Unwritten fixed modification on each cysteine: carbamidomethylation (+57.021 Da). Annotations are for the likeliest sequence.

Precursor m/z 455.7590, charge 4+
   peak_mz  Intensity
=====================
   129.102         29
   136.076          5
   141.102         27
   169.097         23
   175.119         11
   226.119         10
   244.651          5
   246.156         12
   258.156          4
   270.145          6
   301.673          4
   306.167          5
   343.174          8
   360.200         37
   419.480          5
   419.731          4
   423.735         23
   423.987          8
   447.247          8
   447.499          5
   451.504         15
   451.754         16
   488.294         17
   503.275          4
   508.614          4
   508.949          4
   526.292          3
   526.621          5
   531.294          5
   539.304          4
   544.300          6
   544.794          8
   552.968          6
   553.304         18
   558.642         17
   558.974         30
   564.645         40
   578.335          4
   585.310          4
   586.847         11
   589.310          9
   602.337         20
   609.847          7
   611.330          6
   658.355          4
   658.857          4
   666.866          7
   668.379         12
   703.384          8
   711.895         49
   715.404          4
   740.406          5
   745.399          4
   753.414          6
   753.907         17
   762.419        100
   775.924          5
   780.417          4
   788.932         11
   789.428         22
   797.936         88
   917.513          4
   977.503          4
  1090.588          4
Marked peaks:
y1: 175.119
y2: 246.156
y3: 360.200
y4: 488.294
y4²⁺: 244.651
y5: 602.337
y5²⁺: 301.673
y8: 917.513
y10²⁺: 586.847
y11²⁺: 668.379
y12²⁺: 711.895
y13²⁺: 762.419
y13³⁺: 508.614
y14²⁺: 797.936
y15³⁺: 564.645
y15⁴⁺: 423.735
b10²⁺: 553.304
b11²⁺: 609.847
b12²⁺: 666.866
y3-NH3: 343.174
y5-NH3: 585.310
y10-NH3²⁺: 578.335
y12-NH3²⁺: 703.384
y13-H2O²⁺: 753.414
y13-NH3²⁺: 753.907
y14-H2O²⁺: 788.932
y14-NH3²⁺: 789.428
b10-H2O²⁺: 544.300
b10-NH3²⁺: 544.794
b12-NH3²⁺: 658.355
p-NH3⁴⁺: 451.504
int(PA-CO): 141.102
int(PA): 169.097
int(RT): 258.156
int(PAT): 270.145
imm Y: 136.076
y15⁴⁺ 13C: 423.987
p-NH3⁴⁺ 13C: 451.754
y13³⁺ 13C: 508.949
b12-NH3²⁺ 13C: 658.857
ID: KPATSYVRTTINKNAR (near certain, 99%)
Mods: none; Molecular formula: C78H134N26O24; Calculated mass: 1819.0064 Da; Observed mass: 1819.007 Da

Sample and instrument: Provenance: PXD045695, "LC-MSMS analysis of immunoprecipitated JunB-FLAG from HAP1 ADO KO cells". The biological material was derived from Homo sapiens. Recorded for this sample: strain: HAP1; material: cells; genotype: ADO knockout, transfected with JUNB-FLAG plasmid; health: chronic myelogenous leukemia derived cell line; treatment: non-targeting control siRNA; dose: 25 nM siRNA; medium: IMDM; extract: JUNB-FLAG immunoprecipitation (Flag-Trap), Arg-C digest. Spectra from Orbitrap Eclipse, fragmentation method HCD.